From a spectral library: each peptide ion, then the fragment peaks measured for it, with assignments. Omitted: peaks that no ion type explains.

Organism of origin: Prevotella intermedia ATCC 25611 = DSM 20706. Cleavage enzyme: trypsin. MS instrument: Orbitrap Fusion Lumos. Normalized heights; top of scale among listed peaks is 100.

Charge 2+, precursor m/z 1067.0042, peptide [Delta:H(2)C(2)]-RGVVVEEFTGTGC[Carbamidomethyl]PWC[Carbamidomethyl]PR
1418.675|100 b(13), 1058.496|95 p-NH3 2+, 322.188|74 b(3)-NH3, 1338.573|71 y(11)
1596.656|66 y(13), 1467.616|66 y(12), 421.257|66 b(4)-NH3, 666.394|55 b(6)
715.335|53 y(5), 795.437|52 b(7), 1090.457|51 y(9), 1950.883|50 y(17)
272.172|47 y(2), 255.145|45 y(2)-NH3, 1191.505|44 y(10), 415.177|40 y(3)-NH3
1695.727|39 y(14), 183.124|37 b(1), 1058.001|36 p-H2O 2+, 444.171|34 internal C[Carbamidomethyl]PW
932.389|33 y(7), 1390.679|31 a(13), 698.310|31 y(5)-NH3, 520.325|30 b(5)-NH3
1701.806|27 b(15), 1258.646|25 b(12), 284.140|25 internal PW
Estimated probability: 90%